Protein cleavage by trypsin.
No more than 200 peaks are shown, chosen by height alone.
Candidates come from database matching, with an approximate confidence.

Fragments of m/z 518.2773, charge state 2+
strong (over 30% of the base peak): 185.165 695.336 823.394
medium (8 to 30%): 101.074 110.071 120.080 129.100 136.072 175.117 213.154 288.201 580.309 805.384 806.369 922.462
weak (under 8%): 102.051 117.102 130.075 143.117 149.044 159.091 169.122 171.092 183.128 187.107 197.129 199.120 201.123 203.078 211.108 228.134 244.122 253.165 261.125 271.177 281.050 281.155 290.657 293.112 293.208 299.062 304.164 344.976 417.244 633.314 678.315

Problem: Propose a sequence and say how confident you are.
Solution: IVQDYELR
Est. probability: 0.99

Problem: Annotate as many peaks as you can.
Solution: 175.117 = y1+, 185.165 = a2+, 228.134 = VQ internal, 271.177 = y2-NH3+, 288.201 = y2+, 290.657 = y4++, 293.112 = YE internal, 417.244 = y3+, 580.309 = y4+, 678.315 = y5-NH3+, 695.336 = y5+, 805.384 = y6-H2O+, 806.369 = y6-NH3+, 823.394 = y6+, 922.462 = y7+

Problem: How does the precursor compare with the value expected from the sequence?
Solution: Theoretical m/z = 518.2771, thus error = +0.4 ppm.

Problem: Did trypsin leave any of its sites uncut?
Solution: No, none.

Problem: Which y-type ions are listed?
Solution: y1, y2, y3, y4, y5, y6 and y7.

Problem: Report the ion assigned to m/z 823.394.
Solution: That's y6+ at m/z 823.394, in other words the last 6 residues (QDYELR), charge 1+.